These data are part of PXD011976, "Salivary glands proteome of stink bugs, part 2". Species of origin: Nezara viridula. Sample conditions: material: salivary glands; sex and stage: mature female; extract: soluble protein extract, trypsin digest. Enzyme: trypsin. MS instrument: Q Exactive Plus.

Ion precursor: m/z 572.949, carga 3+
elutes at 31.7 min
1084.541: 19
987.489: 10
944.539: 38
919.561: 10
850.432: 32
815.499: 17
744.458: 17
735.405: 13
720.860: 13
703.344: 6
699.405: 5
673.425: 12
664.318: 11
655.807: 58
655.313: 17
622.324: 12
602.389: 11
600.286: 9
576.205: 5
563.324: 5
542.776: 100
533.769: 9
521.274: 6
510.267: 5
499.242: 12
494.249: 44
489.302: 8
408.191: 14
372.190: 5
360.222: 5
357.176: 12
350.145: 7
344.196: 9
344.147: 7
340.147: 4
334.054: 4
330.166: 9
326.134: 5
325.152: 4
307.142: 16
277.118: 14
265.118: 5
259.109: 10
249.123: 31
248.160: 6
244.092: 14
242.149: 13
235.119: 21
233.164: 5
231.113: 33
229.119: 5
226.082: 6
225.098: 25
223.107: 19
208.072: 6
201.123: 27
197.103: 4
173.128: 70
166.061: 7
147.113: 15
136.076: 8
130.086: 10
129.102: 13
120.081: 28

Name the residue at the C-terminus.
Lysine (K).

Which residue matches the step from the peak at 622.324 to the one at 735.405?
Subtraction gives 113.081, which matches the residue mass of leucine or isoleucine (L/I) (113.084).

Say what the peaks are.
y9^2 542.776; y11-17^2 655.807; y8^2 494.249; y7 850.432; a2 249.123; immonium F 120.081; internal DL-28 201.123; internal PH 235.119; y9 1084.541; y2 307.142; y1 147.113; internal QD 244.092; y3 408.191; b2 277.118; y6 735.405; y12^2 720.860; y1-18 129.102; internal IQ 242.149; y5 622.324; internal IQD 357.176; y11^2 664.318; y1-17 130.086; b2-18 259.109; y8 987.489; y10^2 600.286; internal DLT 330.166; y9-18^2 533.769; internal DPH 350.145; y4 521.274; b3-18 372.190; internal DL 229.119

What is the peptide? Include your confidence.
1. EFIQDPHDLTLTC(cam)K, confident

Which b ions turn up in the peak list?
b2.

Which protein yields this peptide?
Fumarylacetoacetase-like C-terminal domain-containing protein (NEZAVI_LOCUS13602, A0A9P0HNI9), residues 246 to 259.

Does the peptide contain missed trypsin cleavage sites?
No.